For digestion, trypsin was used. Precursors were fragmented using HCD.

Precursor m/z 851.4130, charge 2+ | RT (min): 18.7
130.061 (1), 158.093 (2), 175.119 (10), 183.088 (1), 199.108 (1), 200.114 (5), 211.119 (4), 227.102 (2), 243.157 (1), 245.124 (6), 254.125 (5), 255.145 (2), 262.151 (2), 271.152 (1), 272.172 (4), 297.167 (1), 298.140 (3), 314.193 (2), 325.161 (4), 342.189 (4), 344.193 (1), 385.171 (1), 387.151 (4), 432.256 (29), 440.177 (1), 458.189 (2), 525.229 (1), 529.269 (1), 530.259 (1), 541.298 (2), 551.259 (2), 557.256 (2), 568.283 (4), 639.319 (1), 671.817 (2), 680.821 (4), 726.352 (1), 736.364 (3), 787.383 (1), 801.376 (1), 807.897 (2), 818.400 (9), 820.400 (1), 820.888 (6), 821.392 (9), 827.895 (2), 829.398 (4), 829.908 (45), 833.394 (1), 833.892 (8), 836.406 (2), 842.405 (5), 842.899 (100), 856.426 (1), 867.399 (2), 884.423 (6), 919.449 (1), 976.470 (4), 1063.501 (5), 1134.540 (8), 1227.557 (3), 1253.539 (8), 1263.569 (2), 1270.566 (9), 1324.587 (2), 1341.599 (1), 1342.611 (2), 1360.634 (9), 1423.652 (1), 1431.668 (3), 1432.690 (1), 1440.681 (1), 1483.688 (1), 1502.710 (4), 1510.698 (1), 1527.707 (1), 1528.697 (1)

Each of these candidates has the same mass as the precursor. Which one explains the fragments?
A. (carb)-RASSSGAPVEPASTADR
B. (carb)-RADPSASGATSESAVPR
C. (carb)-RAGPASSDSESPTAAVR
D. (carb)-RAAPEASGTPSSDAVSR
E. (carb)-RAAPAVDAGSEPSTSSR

Option D, (carb)-RAAPEASGTPSSDAVSR. The matched b and y ions number 7 for A, 7 for B, 6 for C, 23 for D and 12 for E.

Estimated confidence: 0.99
Fragment annotation: 158.093: y1-NH3; 175.119: y1; 199.108: int(TP); 200.114: b1; 227.102: int(PE); 243.157: a2; 245.124: y2-NH3; 254.125: b2-NH3; 262.151: y2; 271.152: b2; 298.140: int(APE); 314.193: a3; 325.161: b3-NH3; 342.189: b3; 344.193: y3-NH3; 385.171: int(PEAS); 387.151: int(PSSD); 432.256: y4; 458.189: int(PSSDA); 529.269: y5-H2O; 530.259: y5-NH3; 551.259: b5-NH3; 557.256: int(PSSDAV); 568.283: b5; 639.319: b6; 671.817: y14-H2O^2+; 680.821: y14^2+; 726.352: b7; 801.376: y8-NH3; 818.400: y8; 842.405: precursor-H2O^2+; 842.899: precursor-NH3^2+; 856.426: a9; 867.399: b9-NH3; 884.423: b9; 919.449: y9; 976.470: y10; 1063.501: y11; 1134.540: y12; 1253.539: b13-NH3; 1270.566: b13; 1324.587: b14-NH3; 1341.599: b14; 1342.611: b14 13C; 1360.634: y14; 1423.652: b15-NH3; 1431.668: y15; 1440.681: b15; 1502.710: y16; 1527.707: b16